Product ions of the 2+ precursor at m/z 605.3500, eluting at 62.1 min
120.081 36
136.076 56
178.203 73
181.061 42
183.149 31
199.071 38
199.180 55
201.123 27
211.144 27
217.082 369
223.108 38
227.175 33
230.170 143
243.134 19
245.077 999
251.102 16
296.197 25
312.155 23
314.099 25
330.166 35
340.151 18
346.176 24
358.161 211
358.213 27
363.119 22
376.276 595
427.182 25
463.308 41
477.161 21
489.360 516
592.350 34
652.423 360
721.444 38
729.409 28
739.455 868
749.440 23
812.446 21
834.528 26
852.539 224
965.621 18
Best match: DELLSYIK[+229.1629] [high, 99%]
Elemental formula: C53[13C]4H93N10[15N]O17
Bond coverage: 6 of 7
Source protein: CCA tRNA nucleotidyltransferase 1, mitochondrial (Trnt1, Q8K1J6)
Order not fixed by the main ion series: D1-E2
Peak labels: 136.076 = Imm-Y, 199.180 = internal LL-CO, 201.123 = internal LS, 217.082 = a2, 223.108 = internal SY-CO, 227.175 = internal LL, 230.170 = whole tag, 243.134 = internal EL, 245.077 = b2, 251.102 = internal SY, 330.166 = a3, 340.151 = b3-H2O, 358.161 = b3, 376.276 = y1, 489.360 = y2, 652.423 = y3, 721.444 = y4-H2O, 739.455 = y4, 834.528 = y5-H2O, 852.539 = y5, 965.621 = y6

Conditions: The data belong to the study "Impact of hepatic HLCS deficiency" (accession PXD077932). Organism(s): Mus musculus. Sample details: run type: fraction series; material: liver; genotype: Hlcs floxed; time: 24 h fasted; tmt mix: eGFP-injected control and iCre-injected Hlcs liver knockout; fraction: 16. Proteolysis: trypsin. Mass spectrometer: Orbitrap Fusion Lumos. Fragmentation method: HCD.